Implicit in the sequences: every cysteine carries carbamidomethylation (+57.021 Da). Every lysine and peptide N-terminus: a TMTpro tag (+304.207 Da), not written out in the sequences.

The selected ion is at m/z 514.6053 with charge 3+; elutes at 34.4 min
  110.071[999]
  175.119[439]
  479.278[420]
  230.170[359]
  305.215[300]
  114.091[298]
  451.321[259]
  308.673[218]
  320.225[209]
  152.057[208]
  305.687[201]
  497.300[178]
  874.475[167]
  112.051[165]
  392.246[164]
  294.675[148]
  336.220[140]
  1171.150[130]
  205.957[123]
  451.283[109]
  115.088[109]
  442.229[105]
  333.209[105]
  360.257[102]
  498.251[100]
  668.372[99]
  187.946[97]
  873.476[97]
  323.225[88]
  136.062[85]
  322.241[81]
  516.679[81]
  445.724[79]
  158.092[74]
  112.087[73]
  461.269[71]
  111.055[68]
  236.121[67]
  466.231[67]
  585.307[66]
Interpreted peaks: 110.071: imm H; 305.215: intact tag; 308.673: b_3++; 392.246: b_1; 451.283: a_2; 451.321: y_1; 461.269: b_2-H2O; 466.231: b_7++; 479.278: b_2; 668.372: y_3
Best candidate: SSHSGNGCK
Estimated confidence: 98%
Close rivals: none close
Elemental formula: C50[13C]14H106N16[15N]4O21S
Error: +1.8 ppm
Intensity explained: 39%
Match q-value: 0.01
Organism: Homo sapiens

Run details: This one is from Homo sapiens. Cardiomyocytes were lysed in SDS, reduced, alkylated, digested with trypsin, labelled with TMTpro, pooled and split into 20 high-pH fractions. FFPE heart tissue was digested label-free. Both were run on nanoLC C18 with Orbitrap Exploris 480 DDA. Protease used: trypsin. Which instrument and fragmentation? Orbitrap Exploris 480 and HCD.